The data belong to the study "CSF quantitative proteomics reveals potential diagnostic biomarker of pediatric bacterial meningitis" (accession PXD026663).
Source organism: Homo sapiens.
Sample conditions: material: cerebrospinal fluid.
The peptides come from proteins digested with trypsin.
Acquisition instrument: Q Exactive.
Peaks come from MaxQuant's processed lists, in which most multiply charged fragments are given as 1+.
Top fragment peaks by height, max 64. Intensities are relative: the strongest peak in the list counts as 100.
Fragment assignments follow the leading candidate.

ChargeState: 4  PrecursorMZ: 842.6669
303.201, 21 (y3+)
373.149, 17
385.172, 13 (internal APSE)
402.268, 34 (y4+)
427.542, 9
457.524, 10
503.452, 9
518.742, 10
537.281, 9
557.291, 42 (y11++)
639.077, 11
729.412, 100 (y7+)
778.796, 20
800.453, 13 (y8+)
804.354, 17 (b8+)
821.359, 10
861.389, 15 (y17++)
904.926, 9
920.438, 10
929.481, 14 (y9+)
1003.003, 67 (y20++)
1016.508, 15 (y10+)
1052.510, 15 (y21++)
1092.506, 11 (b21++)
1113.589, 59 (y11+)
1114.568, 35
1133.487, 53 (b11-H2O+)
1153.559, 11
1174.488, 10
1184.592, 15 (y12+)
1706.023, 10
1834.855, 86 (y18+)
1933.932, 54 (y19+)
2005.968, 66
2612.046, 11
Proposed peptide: AFNNKGDGPYSLVAVINSAQDAPSEAPTEVGVK + a sodium ion in place of a proton (+21.982 Da) (site open) 0.40
Precursor neutral mass: 3366.638 Da